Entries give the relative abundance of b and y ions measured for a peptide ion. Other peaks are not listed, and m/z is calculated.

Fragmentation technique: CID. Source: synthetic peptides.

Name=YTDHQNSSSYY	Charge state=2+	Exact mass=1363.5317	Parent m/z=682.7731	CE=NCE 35
m/z | I(rel) [%] | ion
345.145 | 68 | y2
380.145 | 4 | b3
432.177 | 12 | y3
467.188 | 4 | b8 2+
493.204 | 22 | y8 2+
510.704 | 12 | b9 2+
517.204 | 14 | b4
519.209 | 14 | y4
592.236 | 100 | b10 2+
601.241 | 6 | y10 2+
606.241 | 10 | y5
645.263 | 12 | b5
720.284 | 4 | y6
759.306 | 24 | b6
846.338 | 36 | b7
848.342 | 6 | y7
933.370 | 44 | b8
985.401 | 12 | y8
1020.402 | 98 | b9
1100.428 | 8 | y9
1183.465 | 52 | b10
1201.476 | 2 | y10
//

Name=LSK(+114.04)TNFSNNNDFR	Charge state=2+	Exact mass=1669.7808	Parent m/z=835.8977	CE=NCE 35
m/z | I(rel) [%] | ion
322.187 | 62 | y2
437.214 | 10 | y3
443.261 | 18 | b3
503.751 | 2 | b8 2+
507.225 | 1 | y8 2+
544.309 | 13 | b4
551.257 | 15 | y4
560.773 | 2 | b9 2+
564.247 | 1 | y9 2+
614.771 | 1 | y10 2+
617.794 | 2 | b10 2+
658.352 | 12 | b5
665.300 | 22 | y5
675.308 | 3 | b11 2+
735.840 | 77 | y11 2+
748.842 | 1 | b12 2+
779.343 | 100 | y6
805.420 | 43 | b6
866.375 | 93 | y7
892.452 | 12 | b7
1006.495 | 7 | b8
1013.444 | 41 | y8
1120.538 | 6 | b9
1127.486 | 53 | y9
1228.534 | 70 | y10
1234.581 | 6 | b10
1349.608 | 40 | b11
1496.676 | 9 | b12
//

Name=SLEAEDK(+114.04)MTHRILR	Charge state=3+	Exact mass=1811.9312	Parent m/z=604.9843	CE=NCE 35
m/z | I(rel) [%] | ion
201.123 | 9 | b2
330.166 | 4 | b3
347.727 | 1 | y5 2+
398.251 | 3 | y6 2+
401.287 | 3 | y3
463.771 | 4 | y7 2+
530.246 | 1 | b5
560.253 | 1 | b9 2+
584.840 | 19 | y8 2+
642.354 | 21 | y9 2+
645.273 | 2 | b6
706.875 | 21 | y10 2+
742.394 | 56 | y11 2+
806.915 | 100 | y12 2+
819.917 | 3 | b13 2+
863.457 | 2 | y13 2+
//

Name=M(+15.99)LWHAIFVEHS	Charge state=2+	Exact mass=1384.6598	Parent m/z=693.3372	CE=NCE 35
m/z | I(rel) [%] | ion
243.109 | 13 | y2
261.127 | 4 | b2
328.155 | 1 | b5 2+
366.190 | 3 | y6 2+
372.151 | 12 | y3
384.697 | 2 | b6 2+
447.206 | 21 | b3
458.231 | 1 | b7 2+
470.238 | 4 | y8 2+
471.220 | 14 | y4
507.765 | 4 | b8 2+
563.277 | 24 | y9 2+
572.286 | 4 | b9 2+
584.265 | 24 | b4
618.288 | 36 | y5
619.819 | 4 | y10 2+
640.816 | 100 | b10 2+
655.302 | 26 | b5
731.372 | 17 | y6
768.386 | 29 | b6
802.409 | 28 | y7
915.455 | 25 | b7
939.468 | 46 | y8
1014.523 | 41 | b8
1125.548 | 20 | y9
1143.566 | 60 | b9
//

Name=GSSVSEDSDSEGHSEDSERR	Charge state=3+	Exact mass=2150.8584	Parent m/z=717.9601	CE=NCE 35
m/z | I(rel) [%] | ion
331.161 | 1 | b4
536.742 | 1 | y9 2+
547.236 | 1 | b6
644.779 | 4 | y11 2+
702.293 | 3 | y12 2+
745.809 | 6 | y13 2+
803.322 | 10 | y14 2+
867.844 | 19 | y15 2+
911.360 | 100 | y16 2+
960.894 | 11 | y17 2+
1004.410 | 7 | y18 2+
//

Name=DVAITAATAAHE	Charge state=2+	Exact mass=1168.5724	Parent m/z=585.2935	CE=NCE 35
m/z | I(rel) [%] | ion
215.103 | 14 | b2
285.119 | 21 | y2
286.140 | 39 | b3
356.156 | 24 | y3
386.185 | 2 | y8 2+
399.224 | 41 | b4
427.194 | 38 | y4
442.727 | 6 | y9 2+
478.246 | 9 | y10 2+
500.271 | 29 | b5
511.767 | 19 | b11 2+
527.780 | 9 | y11 2+
528.241 | 48 | y5
571.309 | 30 | b6
599.278 | 41 | y6
642.346 | 28 | b7
670.315 | 34 | y7
743.393 | 31 | b8
771.363 | 100 | y8
814.430 | 10 | b9
884.447 | 23 | y9
885.468 | 27 | b10
955.484 | 38 | y10
1022.527 | 22 | b11
1054.553 | 3 | y11
//

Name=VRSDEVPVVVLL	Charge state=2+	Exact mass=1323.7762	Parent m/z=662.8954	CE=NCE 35
m/z | I(rel) [%] | ion
245.186 | 7 | y2
344.254 | 3 | y3
443.323 | 2 | y4
491.272 | 17 | b9 2+
540.806 | 72 | b10 2+
597.348 | 100 | b11 2+
639.444 | 14 | y6
686.347 | 14 | b6
882.468 | 5 | b8
981.536 | 19 | b9
982.582 | 8 | y9
1080.605 | 33 | b10
//

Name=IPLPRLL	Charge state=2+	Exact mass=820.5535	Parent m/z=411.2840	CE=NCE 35
m/z | I(rel) [%] | ion
211.144 | 18 | b2
306.216 | 6 | y5 2+
324.228 | 6 | b3
345.737 | 1 | b6 2+
354.742 | 100 | y6 2+
498.340 | 40 | y4
611.424 | 18 | y5
708.477 | 13 | y6
//

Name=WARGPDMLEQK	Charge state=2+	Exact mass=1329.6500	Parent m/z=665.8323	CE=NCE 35
m/z | I(rel) [%] | ion
258.124 | 23 | b2
275.171 | 12 | y2
324.673 | 1 | y5 2+
404.214 | 4 | y3
407.687 | 2 | b7 2+
414.225 | 9 | b3
459.223 | 1 | y8 2+
464.229 | 4 | b8 2+
471.246 | 3 | b4
517.298 | 6 | y4
528.750 | 9 | b9 2+
537.274 | 9 | y9 2+
568.299 | 2 | b5
572.793 | 3 | y10 2+
592.779 | 7 | b10 2+
648.339 | 100 | y5
683.326 | 73 | b6
814.366 | 19 | b7
860.418 | 3 | y7
917.440 | 12 | y8
927.451 | 37 | b8
1056.493 | 84 | b9
1073.541 | 2 | y9
1184.552 | 30 | b10
//